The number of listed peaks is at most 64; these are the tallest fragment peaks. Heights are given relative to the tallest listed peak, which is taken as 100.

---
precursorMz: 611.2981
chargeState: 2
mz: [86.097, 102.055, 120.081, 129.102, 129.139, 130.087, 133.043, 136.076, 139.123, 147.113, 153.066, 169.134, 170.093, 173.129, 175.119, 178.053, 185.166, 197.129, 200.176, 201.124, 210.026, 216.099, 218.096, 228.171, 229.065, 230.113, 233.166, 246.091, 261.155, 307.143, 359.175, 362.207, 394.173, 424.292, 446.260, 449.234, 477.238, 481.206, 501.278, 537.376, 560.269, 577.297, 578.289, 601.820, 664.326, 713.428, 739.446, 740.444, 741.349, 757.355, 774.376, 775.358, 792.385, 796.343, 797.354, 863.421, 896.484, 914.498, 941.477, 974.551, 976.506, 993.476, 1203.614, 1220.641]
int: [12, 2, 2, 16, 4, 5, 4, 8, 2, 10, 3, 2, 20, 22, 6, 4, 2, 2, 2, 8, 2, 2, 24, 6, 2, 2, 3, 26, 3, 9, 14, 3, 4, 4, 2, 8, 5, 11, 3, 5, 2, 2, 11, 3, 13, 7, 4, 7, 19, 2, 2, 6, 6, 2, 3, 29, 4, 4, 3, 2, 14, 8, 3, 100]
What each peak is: {"y(9)": 863.421, "b(2)": 246.091, "a(2)": 218.096, "y(1)-18": 129.102, "b(3)": 359.175, "y(10)": 976.506, "y(7)": 664.326, "imm L/I": 86.097, "y(1)": 147.113, "y(5)": 449.234, "y(8)": 792.385, "y(8)-17": 775.358, "y(1)-17": 130.087, "y(4)": 362.207, "b(2)-17": 229.065, "y(6)": 577.297, "int. GTG": 216.099, "y(6)-17": 560.269, "y(8)-18": 774.376}
Candidate: NMIAQSQSGTGK (confidence 0.99)
Elemental formula: C48H84N16O19S
Calculated monoisotopic mass: 1220.5819 Da
Intensity explained: 37%
Cleavages seen: 8 of 11
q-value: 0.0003
From protein: ATP-dependent RNA helicase DBP5 (DBP5, P20449)
Residues: 133-144

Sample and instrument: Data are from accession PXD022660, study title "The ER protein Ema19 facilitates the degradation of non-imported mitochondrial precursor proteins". Organisms in this study: Chlamydomonas reinhardtii and Saccharomyces cerevisiae. Yeast grown in full glucose medium, glass-bead lysis, GFP-Trap pull-down, on-bead trypsin digest, C18 stage tips; 30 cm C18 column, 90 min gradient, Q Exactive HF, data-dependent top15 HCD. Sample conditions: material: cell lysate; medium: full medium with 2% glucose; extract: GFP-Trap co-immunoprecipitation, on-bead tryptic digest. Cleavage enzyme: trypsin. The instrument in this experiment was Q Exactive HF. Processing: isotope clusters collapsed and converted to charge 1; other peaks left as measured.